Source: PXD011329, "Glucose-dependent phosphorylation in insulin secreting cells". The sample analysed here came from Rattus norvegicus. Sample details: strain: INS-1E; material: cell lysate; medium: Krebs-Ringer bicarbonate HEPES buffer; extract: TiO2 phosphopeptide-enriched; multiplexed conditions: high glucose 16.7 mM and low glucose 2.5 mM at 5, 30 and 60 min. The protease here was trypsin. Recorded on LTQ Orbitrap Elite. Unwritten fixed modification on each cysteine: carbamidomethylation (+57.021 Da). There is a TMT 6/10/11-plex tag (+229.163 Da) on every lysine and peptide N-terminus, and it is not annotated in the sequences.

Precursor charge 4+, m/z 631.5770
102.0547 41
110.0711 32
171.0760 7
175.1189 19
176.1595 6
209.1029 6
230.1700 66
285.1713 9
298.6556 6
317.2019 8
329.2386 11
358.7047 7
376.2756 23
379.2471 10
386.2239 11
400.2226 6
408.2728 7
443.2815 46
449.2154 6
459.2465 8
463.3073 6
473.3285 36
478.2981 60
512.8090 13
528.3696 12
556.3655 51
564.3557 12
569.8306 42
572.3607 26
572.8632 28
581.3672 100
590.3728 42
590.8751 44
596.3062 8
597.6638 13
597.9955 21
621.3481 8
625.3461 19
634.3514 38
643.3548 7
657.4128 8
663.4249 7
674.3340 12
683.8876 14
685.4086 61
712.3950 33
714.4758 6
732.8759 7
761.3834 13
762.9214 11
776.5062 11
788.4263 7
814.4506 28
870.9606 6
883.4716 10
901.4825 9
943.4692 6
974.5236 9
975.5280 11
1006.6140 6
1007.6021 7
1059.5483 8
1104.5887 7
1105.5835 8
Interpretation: VNLEESTGVENS(ph)PTGARPK 99%
Theoretical neutral mass: 2522.2783 Da; Precursor mass error: +0.2 ppm; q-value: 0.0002; From protein: Sec1 family domain-containing protein 1 (Scfd1, Q62991); Species: Rattus norvegicus; Residues the ladder does not order: V9-S12, P13-T14, G15-R17
Explained peaks: E immonium = 102.0547, intact tag = 230.1700, b1+ = 329.2386, y1+ = 376.2756, y5++ = 379.2471, b2+ = 443.2815, y2+ = 473.3285, y7++ = 478.2981, y8-H3PO4++ = 512.8090, a3+ = 528.3696, b3+ = 556.3655, y9-H3PO4++ = 569.8306, y10-H3PO4++ = 634.3514, a4+ = 657.4128, y10-H2O++ = 674.3340, y11-H3PO4++ = 683.8876, b4+ = 685.4086, y12-H3PO4++ = 712.3950, y11++ = 732.8759, y12++ = 761.3834, y13-H3PO4++ = 762.9214, b5+ = 814.4506, y15-H3PO4++ = 870.9606, b6-H2O+ = 883.4716, b6+ = 901.4825, b8+ = 1059.5483